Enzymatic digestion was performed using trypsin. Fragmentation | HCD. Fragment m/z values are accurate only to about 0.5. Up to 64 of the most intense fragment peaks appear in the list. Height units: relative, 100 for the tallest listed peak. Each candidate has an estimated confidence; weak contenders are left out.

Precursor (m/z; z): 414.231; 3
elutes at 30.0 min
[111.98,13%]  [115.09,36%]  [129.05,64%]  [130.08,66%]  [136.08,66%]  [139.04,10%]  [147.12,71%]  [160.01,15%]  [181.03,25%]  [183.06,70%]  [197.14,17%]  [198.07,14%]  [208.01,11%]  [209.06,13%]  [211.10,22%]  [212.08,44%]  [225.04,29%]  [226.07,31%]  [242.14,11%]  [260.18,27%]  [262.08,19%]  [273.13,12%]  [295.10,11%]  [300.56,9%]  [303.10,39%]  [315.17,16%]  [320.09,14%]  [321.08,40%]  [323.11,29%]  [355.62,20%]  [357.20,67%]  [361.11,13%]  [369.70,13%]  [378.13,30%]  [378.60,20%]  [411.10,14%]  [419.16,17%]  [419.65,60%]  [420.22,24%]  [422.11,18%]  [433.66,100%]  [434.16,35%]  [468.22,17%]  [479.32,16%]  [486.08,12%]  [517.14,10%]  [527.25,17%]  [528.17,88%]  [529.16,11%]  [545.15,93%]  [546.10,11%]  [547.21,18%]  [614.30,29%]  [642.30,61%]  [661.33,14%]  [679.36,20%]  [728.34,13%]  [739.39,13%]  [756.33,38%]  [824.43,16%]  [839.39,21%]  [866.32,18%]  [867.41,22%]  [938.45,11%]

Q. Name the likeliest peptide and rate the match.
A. FIGPAIPQNQR (0.99)

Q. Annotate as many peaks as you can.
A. 545.15 y4; 642.30 y5; 303.10 y2; 378.13 y6++; 547.21 y10++; 527.25 y4-H2O; 468.22 b5-H2O; 824.43 b8; 209.06 y3++; 486.08 b5; 273.13 y4++; 546.10 y4 isotope; 938.45 b9

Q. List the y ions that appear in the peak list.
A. y2, y3, y4, y5, y6 and y10.

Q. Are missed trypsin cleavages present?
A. None were missed.

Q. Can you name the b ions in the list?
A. b5, b8 and b9.